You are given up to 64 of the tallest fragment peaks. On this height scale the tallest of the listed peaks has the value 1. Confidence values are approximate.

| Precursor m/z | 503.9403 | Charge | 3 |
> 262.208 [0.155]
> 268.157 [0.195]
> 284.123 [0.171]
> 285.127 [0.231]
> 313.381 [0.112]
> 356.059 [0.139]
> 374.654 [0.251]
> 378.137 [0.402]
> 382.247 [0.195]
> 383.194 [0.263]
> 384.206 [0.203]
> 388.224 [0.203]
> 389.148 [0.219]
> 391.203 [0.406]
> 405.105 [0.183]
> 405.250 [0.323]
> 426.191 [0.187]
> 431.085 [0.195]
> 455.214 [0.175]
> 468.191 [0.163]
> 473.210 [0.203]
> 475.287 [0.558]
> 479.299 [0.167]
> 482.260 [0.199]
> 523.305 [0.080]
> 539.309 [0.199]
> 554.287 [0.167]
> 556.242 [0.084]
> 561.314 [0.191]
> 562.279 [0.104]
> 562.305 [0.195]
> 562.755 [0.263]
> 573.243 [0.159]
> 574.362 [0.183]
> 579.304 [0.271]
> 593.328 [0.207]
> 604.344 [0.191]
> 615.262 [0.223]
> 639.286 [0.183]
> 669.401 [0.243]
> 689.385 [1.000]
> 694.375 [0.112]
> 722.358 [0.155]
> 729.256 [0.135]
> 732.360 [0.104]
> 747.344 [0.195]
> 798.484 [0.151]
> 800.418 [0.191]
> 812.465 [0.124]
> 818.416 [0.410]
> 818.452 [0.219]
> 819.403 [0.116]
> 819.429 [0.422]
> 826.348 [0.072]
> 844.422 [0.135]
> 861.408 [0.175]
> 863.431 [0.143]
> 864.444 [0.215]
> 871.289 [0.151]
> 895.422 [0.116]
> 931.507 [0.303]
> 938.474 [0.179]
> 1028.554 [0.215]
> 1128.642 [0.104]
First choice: VDPAVPIEDVAGTVK
Estimated probability: 99%
Alternative assignments: none close
Mods: none
Elemental formula: C67H112N16O23
Error: -6.3 ppm
Bonds covered: 7 of 14
Protein: Aldo/keto reductase family protein (CCNA_03097, A0A0H3CCD3)
Explained peaks:
mz,ion
475.287,y5+
574.362,y6+
689.385,y7+
818.416,y8+
931.507,y9+
1028.554,y10+
383.194,b4+
482.260,b5+
579.304,b6+
800.418,y8-H2O+
561.314,b6-H2O+
284.123,int(DPA)
455.214,int(PIED)

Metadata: In terms of species, the sample is from Caulobacter vibrioides NA1000. Sample details: strain: NA1000; medium: PYE. The digest was prepared with trypsin. Acquired on timsTOF Pro.